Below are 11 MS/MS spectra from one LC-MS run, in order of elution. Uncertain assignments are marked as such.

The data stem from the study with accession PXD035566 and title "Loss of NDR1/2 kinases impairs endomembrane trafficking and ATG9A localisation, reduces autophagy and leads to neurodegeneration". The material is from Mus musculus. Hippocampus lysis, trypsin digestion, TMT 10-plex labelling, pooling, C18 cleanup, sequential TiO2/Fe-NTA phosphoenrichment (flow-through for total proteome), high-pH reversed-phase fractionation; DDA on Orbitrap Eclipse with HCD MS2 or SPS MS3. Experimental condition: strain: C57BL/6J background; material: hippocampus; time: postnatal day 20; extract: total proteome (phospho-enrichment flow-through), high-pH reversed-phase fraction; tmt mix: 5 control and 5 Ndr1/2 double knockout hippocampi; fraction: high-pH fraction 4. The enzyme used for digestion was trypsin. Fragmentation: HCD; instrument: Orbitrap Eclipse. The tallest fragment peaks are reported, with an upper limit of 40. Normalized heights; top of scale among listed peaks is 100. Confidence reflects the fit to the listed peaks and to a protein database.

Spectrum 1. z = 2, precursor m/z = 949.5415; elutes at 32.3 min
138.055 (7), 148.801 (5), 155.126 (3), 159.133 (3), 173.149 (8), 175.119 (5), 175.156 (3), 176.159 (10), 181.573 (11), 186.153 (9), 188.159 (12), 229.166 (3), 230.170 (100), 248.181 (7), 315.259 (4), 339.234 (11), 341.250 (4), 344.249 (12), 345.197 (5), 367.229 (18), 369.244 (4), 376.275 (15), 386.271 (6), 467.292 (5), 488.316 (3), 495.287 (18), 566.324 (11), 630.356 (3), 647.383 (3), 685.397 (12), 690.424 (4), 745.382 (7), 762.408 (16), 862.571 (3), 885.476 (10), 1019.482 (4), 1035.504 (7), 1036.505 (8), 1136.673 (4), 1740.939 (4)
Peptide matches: {"[TMT6plex]-RFNDGTDEK[TMT6plex]K[TMT6plex] at M+1": "confident"}
Calculated mass: 1896.0674 Da | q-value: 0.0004 | Precursor neutral mass: 1897.068 Da (M+1 peak)
Labelled peaks: 230.170 is tag ion | 762.408 is b(4) | 376.275 is y(1) | 1036.505 is b(7) 13C | 745.382 is b(4)-NH3 | 1035.504 is b(7) | 386.271 is b(1) | 862.571 is y(3) | 630.356 is b(3)-NH3 | 647.383 is b(3)

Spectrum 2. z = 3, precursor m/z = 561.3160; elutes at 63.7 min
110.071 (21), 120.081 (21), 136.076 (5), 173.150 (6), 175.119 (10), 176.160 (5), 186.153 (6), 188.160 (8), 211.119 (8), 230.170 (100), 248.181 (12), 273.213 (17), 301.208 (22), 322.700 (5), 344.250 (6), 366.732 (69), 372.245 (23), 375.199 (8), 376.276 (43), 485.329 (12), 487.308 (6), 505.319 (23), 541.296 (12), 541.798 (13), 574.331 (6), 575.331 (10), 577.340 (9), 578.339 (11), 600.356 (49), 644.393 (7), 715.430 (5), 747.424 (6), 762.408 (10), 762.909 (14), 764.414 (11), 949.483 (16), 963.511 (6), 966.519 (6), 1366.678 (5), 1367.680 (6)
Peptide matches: {"[TMT6plex]-AALDFSDAREK[TMT6plex] at M+1": "confident"}
Calculated mass: 1679.9248 Da | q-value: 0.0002 | Precursor neutral mass: 1680.926 Da (M+1 peak)
Labelled peaks: 230.170 is tag ion | 366.732 is y(4)^2 | 600.356 is b(4) | 376.276 is y(1) | 372.245 is b(2) | 505.319 is y(2) | 301.208 is b(1) | 120.081 is Imm-F | 273.213 is a(1) | 949.483 is b(7) | 541.798 is y(7)^2 13C | 485.329 is b(3) | 541.296 is y(7)^2 | 644.393 is y(3)-NH3 | 487.308 is y(2)-H2O | 344.250 is a(2) | 747.424 is b(5) | 322.700 is y(3)-NH3^2 | 715.430 is y(4)-NH3

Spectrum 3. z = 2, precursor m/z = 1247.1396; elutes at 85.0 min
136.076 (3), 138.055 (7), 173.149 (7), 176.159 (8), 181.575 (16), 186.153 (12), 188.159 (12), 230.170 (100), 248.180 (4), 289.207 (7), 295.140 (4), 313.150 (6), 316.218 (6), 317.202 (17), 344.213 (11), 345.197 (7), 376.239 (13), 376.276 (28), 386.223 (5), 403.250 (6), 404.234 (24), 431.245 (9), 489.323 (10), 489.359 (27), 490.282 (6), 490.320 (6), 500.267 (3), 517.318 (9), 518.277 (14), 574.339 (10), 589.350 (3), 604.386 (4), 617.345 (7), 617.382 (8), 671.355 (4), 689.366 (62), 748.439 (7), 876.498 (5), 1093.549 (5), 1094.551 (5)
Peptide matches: {"[TMT6plex]-SSLGDPTSPSQLGC[Carbamidomethyl]GAGSDLK[TMT6plex] at M+1": "confident"}
Calculated mass: 2491.2630 Da | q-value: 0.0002 | Precursor neutral mass: 2492.265 Da (M+1 peak)
Labelled peaks: 230.170 is tag ion | 689.366 is b(5) | 376.276 is y(1) | 489.359 is y(2) | 404.234 is b(2) | 317.202 is b(1) | 376.239 is a(2) | 574.339 is b(4) | 489.323 is a(3) | 517.318 is b(3) | 289.207 is a(1) | 748.439 is y(5) | 313.150 is int(PSQ) | 386.223 is b(2)-H2O | 876.498 is y(7) | 1094.551 is y(9) 13C | 1093.549 is y(9) | 295.140 is int(PSQ-H2O) | 604.386 is y(3) | 671.355 is b(5)-H2O

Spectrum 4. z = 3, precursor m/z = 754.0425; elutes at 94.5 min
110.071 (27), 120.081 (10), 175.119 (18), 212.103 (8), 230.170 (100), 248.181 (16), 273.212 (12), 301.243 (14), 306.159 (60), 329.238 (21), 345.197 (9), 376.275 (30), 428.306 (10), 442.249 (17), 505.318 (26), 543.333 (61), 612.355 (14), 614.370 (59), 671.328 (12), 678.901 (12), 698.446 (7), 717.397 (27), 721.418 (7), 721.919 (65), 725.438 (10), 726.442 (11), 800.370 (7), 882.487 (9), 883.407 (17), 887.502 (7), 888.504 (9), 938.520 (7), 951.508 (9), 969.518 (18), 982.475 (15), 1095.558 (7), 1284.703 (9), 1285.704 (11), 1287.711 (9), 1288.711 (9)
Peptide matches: {"[TMT6plex]-VVDAPGGGSMLVM[Oxidation]EHLDMR at M+1": "leaning", "[TMT6plex]-VVDAPGGGSM[Oxidation]LVMEHLDMR at M+1": "doubtful"}
The site of the modification is ambiguous.
Precursor neutral mass: 2259.106 Da (M+1 peak)
Labelled peaks (best match): 230.170 is tag ion | 543.333 is b(3) | 306.159 is y(2) | 614.370 is b(4) | 110.071 is Imm-H | 329.238 is b(1) | 175.119 is y(1) | 969.518 is b(9) | 883.407 is y(7)-CH4SO | 982.475 is y(8)-CH4SO | 301.243 is a(1) | 671.328 is y(5) | 428.306 is b(2) | 951.508 is b(9)-H2O | 882.487 is b(8) | 212.103 is int(PGG) | 800.370 is y(6) | 1095.558 is y(9)-CH4SO

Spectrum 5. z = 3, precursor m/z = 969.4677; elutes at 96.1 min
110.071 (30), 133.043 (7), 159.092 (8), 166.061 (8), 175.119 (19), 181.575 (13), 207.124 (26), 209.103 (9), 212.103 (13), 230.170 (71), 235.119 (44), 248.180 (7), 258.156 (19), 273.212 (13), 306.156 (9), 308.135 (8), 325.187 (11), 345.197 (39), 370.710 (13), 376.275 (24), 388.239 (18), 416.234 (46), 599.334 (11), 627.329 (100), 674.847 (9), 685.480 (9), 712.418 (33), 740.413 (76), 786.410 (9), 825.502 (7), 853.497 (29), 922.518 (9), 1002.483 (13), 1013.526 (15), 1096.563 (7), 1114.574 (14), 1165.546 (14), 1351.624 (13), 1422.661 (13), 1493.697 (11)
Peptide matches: {"[TMT6plex]-DAPNLIC[Carbamidomethyl]TPHAAW[Oxidation]YSEQASIEMR at M+1": "leaning", "[TMT6plex]-DAPNLIC[Carbamidomethyl]TPHAAWYSEQASIEM[Oxidation]R at M+1": "doubtful"}
The site of the modification is ambiguous.
Precursor neutral mass: 2905.381 Da (M+1 peak)
Labelled peaks (best match): 627.329 is b(4) | 740.413 is b(5) | 230.170 is tag ion | 416.234 is b(2) | 235.119 is int(PH) | 345.197 is b(1) | 712.418 is a(5) | 110.071 is Imm-H | 853.497 is b(6) | 207.124 is int(PH-CO) | 175.119 is y(1) | 388.239 is a(2) | 1013.526 is b(7) | 1114.574 is b(8) | 212.103 is int(PN) | 599.334 is a(4) | 325.187 is int(PNL) | 306.156 is y(2) | 209.103 is int(HA) | 674.847 is b(10)^2 | 159.092 is Imm-W | 1096.563 is b(8)-H2O | 825.502 is a(6) | 133.043 is Imm-C(cam)

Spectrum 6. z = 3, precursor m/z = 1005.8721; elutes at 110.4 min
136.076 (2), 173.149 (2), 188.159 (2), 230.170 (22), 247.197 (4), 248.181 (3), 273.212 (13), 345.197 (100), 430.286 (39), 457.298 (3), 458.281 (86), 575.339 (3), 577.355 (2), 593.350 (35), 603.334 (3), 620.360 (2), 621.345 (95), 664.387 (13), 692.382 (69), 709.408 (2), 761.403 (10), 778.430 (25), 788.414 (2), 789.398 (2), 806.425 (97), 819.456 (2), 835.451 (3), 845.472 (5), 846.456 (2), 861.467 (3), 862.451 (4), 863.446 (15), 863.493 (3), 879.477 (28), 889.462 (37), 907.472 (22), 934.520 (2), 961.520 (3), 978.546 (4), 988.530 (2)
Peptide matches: {"[TMT6plex]-GAGQTVTIIAQYQPEDYARFEAK[TMT6plex] at M+1": "tentative", "[TMT6plex]-QAQDSRVFLLDEGRTITAGAGSLAPGR": "doubtful"}
The fragments do not clearly separate these candidates.
Precursor neutral mass: 3014.594 Da (M+1 peak)
Labelled peaks (best match): 430.286 is y(2)-NH3 | 230.170 is tag ion | 136.076 is Imm-Y

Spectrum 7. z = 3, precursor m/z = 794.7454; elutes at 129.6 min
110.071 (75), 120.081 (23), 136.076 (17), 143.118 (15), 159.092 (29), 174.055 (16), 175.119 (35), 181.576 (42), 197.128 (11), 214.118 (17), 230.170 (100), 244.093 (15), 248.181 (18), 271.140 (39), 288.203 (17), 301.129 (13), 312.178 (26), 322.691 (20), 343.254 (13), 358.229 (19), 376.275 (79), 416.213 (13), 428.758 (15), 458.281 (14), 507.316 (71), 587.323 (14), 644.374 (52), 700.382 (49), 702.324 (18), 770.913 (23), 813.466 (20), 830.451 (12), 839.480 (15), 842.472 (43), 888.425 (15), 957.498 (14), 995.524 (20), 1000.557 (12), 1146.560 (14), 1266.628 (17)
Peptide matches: {"[TMT6plex]-QLNDLW[Dioxidation]DQIEQAHLELR": "tentative"}
Precursor neutral mass: 2381.214 Da
Labelled peaks: 230.170 is tag ion | 110.071 is Imm-H | 700.382 is b(4) | 175.119 is y(1) | 159.092 is Imm-W | 813.466 is b(5) | 995.524 is y(8) | 358.229 is b(1) | 288.203 is y(2) | 1146.560 is b(7)

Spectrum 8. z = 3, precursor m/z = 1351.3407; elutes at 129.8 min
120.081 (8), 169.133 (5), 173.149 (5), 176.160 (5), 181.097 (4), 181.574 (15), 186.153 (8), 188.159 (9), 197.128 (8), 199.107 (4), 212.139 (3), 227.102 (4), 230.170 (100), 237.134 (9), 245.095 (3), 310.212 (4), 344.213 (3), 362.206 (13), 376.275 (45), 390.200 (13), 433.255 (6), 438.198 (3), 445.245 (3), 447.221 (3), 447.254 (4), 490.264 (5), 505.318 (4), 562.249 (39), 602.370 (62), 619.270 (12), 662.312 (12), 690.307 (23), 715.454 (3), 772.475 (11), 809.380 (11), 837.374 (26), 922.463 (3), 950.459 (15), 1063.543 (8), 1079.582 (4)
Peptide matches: {"[TMT6plex]-C[Carbamidomethyl]GDGAFLLTTTPRPVIVEPM[Oxidation]EQFDDEDGLPEK[TMT6plex] at M+1": "leaning"}
Precursor neutral mass: 4051.000 Da (M+1 peak)
Labelled peaks: 230.170 is tag ion | 602.370 is y(3) | 376.275 is y(1) | 562.249 is b(3) | 837.374 is b(6) | 690.307 is b(5) | 950.459 is b(7) | 390.200 is b(1) | 362.206 is a(1) | 662.312 is a(5) | 619.270 is b(4) | 809.380 is a(6) | 772.475 is y(5) | 120.081 is Imm-F | 1063.543 is b(8) | 197.128 is int(PV) | 169.133 is int(PV-CO) | 310.212 is int(PVI) | 505.318 is y(2) | 227.102 is int(EP) | 199.107 is int(TP) | 181.097 is int(TP-H2O) | 715.454 is y(4) | 245.095 is int(PM[Oxidation]) | 922.463 is a(7) | 447.221 is b(2)

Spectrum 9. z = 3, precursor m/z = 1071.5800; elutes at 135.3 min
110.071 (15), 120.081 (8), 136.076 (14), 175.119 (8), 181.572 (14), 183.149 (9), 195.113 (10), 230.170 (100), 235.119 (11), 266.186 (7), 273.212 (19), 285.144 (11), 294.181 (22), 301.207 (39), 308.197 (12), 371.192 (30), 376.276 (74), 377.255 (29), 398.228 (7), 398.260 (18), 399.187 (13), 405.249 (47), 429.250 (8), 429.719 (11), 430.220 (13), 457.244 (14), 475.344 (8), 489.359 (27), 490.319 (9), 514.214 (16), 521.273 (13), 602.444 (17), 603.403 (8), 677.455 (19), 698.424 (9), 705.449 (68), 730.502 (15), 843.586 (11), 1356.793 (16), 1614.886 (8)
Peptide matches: {"[TMT6plex]-APPPLPPVYSM[Oxidation]ETETPTAEDIQLLK[TMT6plex] at M+1": "leaning"}
Precursor neutral mass: 3211.718 Da (M+1 peak)
Labelled peaks: 230.170 is tag ion | 376.276 is y(1) | 705.449 is b(5) | 405.249 is int(PPPL) | 301.207 is b(1) | 371.192 is int(TPTA) | 489.359 is y(2) | 294.181 is int(PPV) | 273.212 is a(1) | 677.455 is a(5) | 398.260 is b(2) | 602.444 is y(3) | 1356.793 is y(10) | 514.214 is int(PTAED) | 730.502 is y(4) | 136.076 is Imm-Y | 457.244 is int(PPVY) | 399.187 is int(PTAE) | 308.197 is int(PPL) | 843.586 is y(5)

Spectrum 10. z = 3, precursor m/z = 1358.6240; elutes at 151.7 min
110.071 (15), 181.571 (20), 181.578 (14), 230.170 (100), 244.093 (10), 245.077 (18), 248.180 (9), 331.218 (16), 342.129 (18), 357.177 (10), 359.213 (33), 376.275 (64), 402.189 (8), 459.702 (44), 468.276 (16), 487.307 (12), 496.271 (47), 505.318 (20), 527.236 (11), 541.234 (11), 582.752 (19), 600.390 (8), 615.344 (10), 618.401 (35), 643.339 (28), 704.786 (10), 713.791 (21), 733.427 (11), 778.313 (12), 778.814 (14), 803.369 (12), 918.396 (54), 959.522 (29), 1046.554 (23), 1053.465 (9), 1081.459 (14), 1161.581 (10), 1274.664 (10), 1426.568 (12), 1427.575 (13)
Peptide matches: {"[TMT6plex]-EHFC[Carbamidomethyl]DYTEDELNEILNGM[Oxidation]DEVLDSPEDLEK[TMT6plex] at M+1": "fairly confident"}
Calculated mass: 4071.8495 Da | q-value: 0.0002 | Precursor neutral mass: 4072.850 Da (M+1 peak)
Labelled peaks: 230.170 is tag ion | 376.275 is y(1) | 918.396 is b(5) | 496.271 is b(2) | 459.702 is b(5)^2 | 618.401 is y(3) | 359.213 is b(1) | 959.522 is y(6) | 643.339 is b(3) | 1046.554 is y(7) | 713.791 is b(9)^2 | 505.318 is y(2) | 582.752 is b(7)-H2O^2 | 342.129 is int(PED) | 245.077 is int(ED) | 331.218 is a(1) | 468.276 is a(2) | 110.071 is Imm-H | 1081.459 is b(6) | 778.814 is b(10)^2 13C | 1427.575 is b(9) 13C | 487.307 is y(2)-H2O | 1426.568 is b(9) | 778.313 is b(10)^2 | 803.369 is b(4) | 733.427 is y(4) | 541.234 is b(6)^2 | 615.344 is a(3) | 357.177 is int(ELN) | 704.786 is b(9)-H2O^2 | 1274.664 is y(9) | 1161.581 is y(8) | 244.093 is int(NE) | 1053.465 is a(6) | 402.189 is b(4)^2 | 600.390 is y(3)-H2O

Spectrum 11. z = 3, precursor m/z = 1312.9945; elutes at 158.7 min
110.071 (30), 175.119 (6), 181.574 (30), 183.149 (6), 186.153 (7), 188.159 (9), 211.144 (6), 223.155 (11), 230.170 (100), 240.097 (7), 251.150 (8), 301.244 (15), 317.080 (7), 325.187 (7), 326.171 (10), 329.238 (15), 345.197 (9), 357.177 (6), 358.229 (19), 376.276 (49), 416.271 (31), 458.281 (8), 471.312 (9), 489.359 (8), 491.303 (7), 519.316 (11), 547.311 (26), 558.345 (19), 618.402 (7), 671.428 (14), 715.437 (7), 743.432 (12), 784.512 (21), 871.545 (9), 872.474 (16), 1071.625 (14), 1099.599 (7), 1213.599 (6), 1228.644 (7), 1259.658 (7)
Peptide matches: {"[TMT6plex]-VSMPVELNEPLNTLQHLC[Carbamidomethyl]EEM[Oxidation]EYSELLDK[TMT6plex] at M+2": "fairly confident"}
Calculated mass: 3933.9456 Da | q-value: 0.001 | Precursor neutral mass: 3935.962 Da (M+2 peak)
Labelled peaks: 230.170 is tag ion | 376.276 is y(1) | 416.271 is b(2) | 110.071 is Imm-H | 547.311 is b(3) | 872.474 is b(6) | 329.238 is b(1) | 301.244 is a(1) | 743.432 is b(5) | 519.316 is a(3) | 326.171 is int(PVE) | 1228.644 is b(9) | 491.303 is y(2) | 1099.599 is b(8) | 715.437 is a(5) | 325.187 is int(PLN) | 357.177 is int(ELN)